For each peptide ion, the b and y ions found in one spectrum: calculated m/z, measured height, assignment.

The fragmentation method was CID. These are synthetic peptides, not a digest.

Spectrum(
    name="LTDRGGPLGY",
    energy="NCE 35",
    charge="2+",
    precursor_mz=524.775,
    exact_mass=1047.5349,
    mass=[182.081, 215.139, 239.103, 349.185, 405.727, 434.238, 449.239, 468.233, 486.267, 506.261, 543.289, 563.282, 600.310, 697.363, 719.383, 810.447, 834.410, 867.468, 935.458],
    height=[160, 50, 460, 10, 110, 370, 120, 40, 70, 20, 20, 30, 150, 60, 30, 999, 220, 280, 40],
    assignment=["y1", "b2", "y2", "b7 2+", "b8 2+", "b9 2+", "y4", "y9 2+", "b4", "y5", "b5", "y6", "b6", "b7", "y7", "b8", "y8", "b9", "y9"]
)

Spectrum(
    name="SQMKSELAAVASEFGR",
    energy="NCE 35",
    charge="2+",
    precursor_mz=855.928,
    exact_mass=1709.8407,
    mass=[347.138, 379.209, 473.737, 475.233, 508.251, 562.265, 595.283, 666.321, 682.862, 691.308, 740.361, 748.382, 765.389, 768.872, 804.392, 812.412, 836.426, 875.429, 907.463, 946.466, 1020.547, 1045.535, 1116.572, 1149.590, 1203.604, 1236.622, 1332.646, 1364.717, 1479.715, 1495.757, 1536.736],
    height=[90, 140, 10, 40, 80, 110, 340, 729, 190, 150, 10, 440, 450, 20, 260, 60, 659, 150, 759, 180, 460, 330, 160, 340, 50, 999, 60, 110, 30, 80, 20],
    assignment=["b3", "y3", "b9 2+", "b4", "y4", "b5", "y5", "y6", "y13 2+", "b6", "b14 2+", "y14 2+", "y7", "b15 2+", "b7", "y15 2+", "y8", "b8", "y9", "b9", "y10", "b10", "b11", "y11", "b12", "y12", "b13", "y13", "b14", "y14", "b15"]
)

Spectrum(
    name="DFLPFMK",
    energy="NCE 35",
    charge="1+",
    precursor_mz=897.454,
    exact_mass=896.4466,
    mass=[278.153, 376.187, 425.222, 473.239, 522.274, 620.308, 635.359, 751.348, 782.427],
    height=[40, 80, 30, 10, 999, 90, 140, 230, 729],
    assignment=["y2", "b3", "y3", "b4", "y4", "b5", "y5", "b6", "y6"]
)

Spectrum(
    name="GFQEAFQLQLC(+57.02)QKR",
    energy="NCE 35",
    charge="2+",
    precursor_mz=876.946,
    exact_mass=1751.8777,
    mass=[303.214, 333.156, 431.272, 462.198, 533.235, 537.298, 591.303, 610.832, 646.351, 680.304, 704.387, 710.872, 774.901, 789.890, 808.362, 832.446, 848.435, 921.446, 945.530, 1049.505, 1073.588, 1162.589, 1220.657, 1291.694, 1322.620, 1420.737, 1450.678, 1548.795, 1578.773],
    height=[60, 70, 130, 80, 140, 20, 490, 50, 330, 140, 569, 210, 220, 30, 110, 999, 480, 200, 859, 110, 779, 120, 789, 350, 40, 140, 50, 10, 60],
    assignment=["y2", "b3", "y3", "b4", "b5", "y8 2+", "y4", "y9 2+", "y10 2+", "b6", "y5", "y11 2+", "y12 2+", "b13 2+", "b7", "y6", "y13 2+", "b8", "y7", "b9", "y8", "b10", "y9", "y10", "b11", "y11", "b12", "y12", "b13"]
)

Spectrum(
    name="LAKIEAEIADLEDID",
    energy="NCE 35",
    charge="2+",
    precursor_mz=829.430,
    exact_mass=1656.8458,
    mass=[247.129, 313.223, 362.156, 426.307, 470.279, 491.198, 527.793, 555.350, 584.335, 604.282, 626.387, 648.856, 706.369, 719.309, 737.370, 755.430, 762.911, 772.888, 790.346, 868.514, 903.431, 939.551, 1032.473, 1054.578, 1103.510, 1167.662, 1232.553, 1296.705, 1345.637, 1411.731, 1473.732],
    height=[50, 20, 40, 70, 10, 110, 30, 150, 30, 130, 180, 60, 999, 160, 70, 430, 629, 100, 370, 579, 230, 410, 90, 300, 120, 330, 40, 260, 60, 230, 10],
    assignment=["y2", "b3", "y3", "b4", "b9 2+", "y4", "b10 2+", "b5", "b11 2+", "y5", "b6", "b12 2+", "b13 2+", "y6", "y13 2+", "b7", "b14 2+", "y14 2+", "y7", "b8", "y8", "b9", "y9", "b10", "y10", "b11", "y11", "b12", "y12", "b13", "y13"]
)

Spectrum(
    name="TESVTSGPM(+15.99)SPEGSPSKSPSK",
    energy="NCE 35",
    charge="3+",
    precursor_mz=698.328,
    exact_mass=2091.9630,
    mass=[231.098, 318.130, 417.198, 518.246, 550.783, 594.299, 605.278, 716.343, 744.854, 788.370, 838.893, 888.428, 931.944],
    height=[70, 20, 20, 20, 20, 20, 20, 90, 150, 280, 589, 160, 999],
    assignment=["b2", "b3", "b4", "b5", "y11 2+", "y12 2+", "b6", "y14 2+", "y15 2+", "y16 2+", "y17 2+", "y18 2+", "y19 2+"]
)